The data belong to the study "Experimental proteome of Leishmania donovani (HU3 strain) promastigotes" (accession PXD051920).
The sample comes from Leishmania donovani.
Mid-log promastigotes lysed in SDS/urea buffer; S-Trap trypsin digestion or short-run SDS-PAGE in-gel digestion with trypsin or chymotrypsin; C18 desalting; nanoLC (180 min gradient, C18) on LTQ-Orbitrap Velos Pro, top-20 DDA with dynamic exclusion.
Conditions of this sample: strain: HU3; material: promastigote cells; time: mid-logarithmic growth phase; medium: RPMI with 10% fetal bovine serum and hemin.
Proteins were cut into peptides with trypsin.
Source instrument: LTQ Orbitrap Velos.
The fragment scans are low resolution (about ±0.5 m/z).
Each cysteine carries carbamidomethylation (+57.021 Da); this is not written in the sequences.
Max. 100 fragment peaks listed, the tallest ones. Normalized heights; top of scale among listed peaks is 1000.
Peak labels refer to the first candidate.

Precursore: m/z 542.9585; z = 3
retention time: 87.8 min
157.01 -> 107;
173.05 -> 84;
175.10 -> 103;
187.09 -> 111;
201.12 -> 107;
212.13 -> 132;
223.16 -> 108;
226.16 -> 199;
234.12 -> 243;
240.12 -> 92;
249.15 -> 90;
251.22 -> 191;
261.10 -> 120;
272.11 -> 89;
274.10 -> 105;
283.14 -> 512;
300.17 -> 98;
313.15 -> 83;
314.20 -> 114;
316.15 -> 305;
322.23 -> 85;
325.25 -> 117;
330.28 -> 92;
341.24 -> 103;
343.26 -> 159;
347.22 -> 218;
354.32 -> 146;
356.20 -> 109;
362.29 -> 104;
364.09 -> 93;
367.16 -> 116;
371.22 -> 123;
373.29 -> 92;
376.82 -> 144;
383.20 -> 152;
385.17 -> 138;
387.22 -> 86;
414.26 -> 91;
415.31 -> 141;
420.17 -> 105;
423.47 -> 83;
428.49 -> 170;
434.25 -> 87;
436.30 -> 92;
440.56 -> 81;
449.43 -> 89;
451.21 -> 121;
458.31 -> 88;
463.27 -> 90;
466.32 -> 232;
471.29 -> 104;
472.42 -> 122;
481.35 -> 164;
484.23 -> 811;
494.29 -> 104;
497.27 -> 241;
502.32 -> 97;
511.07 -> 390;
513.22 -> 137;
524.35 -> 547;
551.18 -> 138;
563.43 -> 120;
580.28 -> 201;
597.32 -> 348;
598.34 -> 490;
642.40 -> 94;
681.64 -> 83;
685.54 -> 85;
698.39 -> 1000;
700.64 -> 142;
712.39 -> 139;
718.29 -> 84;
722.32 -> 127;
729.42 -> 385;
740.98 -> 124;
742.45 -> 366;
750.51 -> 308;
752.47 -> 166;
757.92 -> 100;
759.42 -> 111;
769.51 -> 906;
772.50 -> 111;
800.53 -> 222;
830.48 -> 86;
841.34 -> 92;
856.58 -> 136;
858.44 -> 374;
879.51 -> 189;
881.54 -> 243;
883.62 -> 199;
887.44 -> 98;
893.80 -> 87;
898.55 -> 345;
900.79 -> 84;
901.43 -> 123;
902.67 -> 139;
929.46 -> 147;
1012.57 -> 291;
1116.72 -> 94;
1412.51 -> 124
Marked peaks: y(2) at 234.12; y(3) at 347.22; y(4) at 484.23; y(5) at 597.32; y(6) at 698.39; y(7) at 769.51; y(7)^2 at 385.17; y(8) at 898.55; b(2) at 226.16; b(3) at 341.24; b(6) at 598.34; b(7) at 729.42; b(8) at 858.44; b(9) at 929.46; y(4)-H2O at 466.32; y(7)-NH3 at 752.47; b(11)-H2O^2 at 563.43; a(3) at 313.15; b(6)-H2O or y(5)-NH3 at 580.28; b(14)^2 or y(14)-H2O^2 at 740.98
Call: KPDAVSMEATIHLSK (confidence 99%)
Mods: none
Calculated mass: 1625.8447 Da
Residues whose order the peaks leave open: K1-P2, A4-S6, S14-K15